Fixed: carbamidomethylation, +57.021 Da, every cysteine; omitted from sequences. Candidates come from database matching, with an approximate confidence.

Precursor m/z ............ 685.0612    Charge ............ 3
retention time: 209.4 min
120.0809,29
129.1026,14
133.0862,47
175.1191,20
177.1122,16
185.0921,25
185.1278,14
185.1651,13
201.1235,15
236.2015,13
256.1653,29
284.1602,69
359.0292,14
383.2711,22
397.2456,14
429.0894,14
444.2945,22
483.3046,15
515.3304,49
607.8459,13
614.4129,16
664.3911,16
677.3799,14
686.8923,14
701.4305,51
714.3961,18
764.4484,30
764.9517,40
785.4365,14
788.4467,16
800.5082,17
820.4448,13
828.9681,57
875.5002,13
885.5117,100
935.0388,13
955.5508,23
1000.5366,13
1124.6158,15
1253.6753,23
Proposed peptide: (ac)-AAVLESLLREEVSVAAVVR
ID confidence: confident
Molecular formula: C90H157N25O29
Calculated monoisotopic mass: 2052.1579 Da
Precursor mass error: +1.9 ppm
Share of listed intensity explained: 61%
Cleavages seen: 11 of 18
Protein: Codanin-1 (CDAN1, Q8IWY9)
Measured neutral mass: 2052.162 Da
Identified fragments: 885.5117: y16++; 284.1602: b3; 828.9681: y15++; 701.4305: y7; 515.3304: y5; 764.9517: y14++ iso1; 764.4484: y14++; 256.1653: a3; 185.0921: b2; 1253.6753: b11; 444.2945: y4; 175.1191: y1; 800.5082: y8; 664.3911: y12++; 201.1235: int(SL); 397.2456: b4; 607.8459: y11++; 935.0388: y17++

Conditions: The sample is from Homo sapiens. Recorded for this sample: material: prostate tissue, FFPE radical prostatectomy; extract: whole cell protein extract, FASP digest; method: super-SILAC spike-in, SAX fractionation, Q Exactive. Enzymatic digestion was performed using trypsin. The spectra were recorded with HCD fragmentation.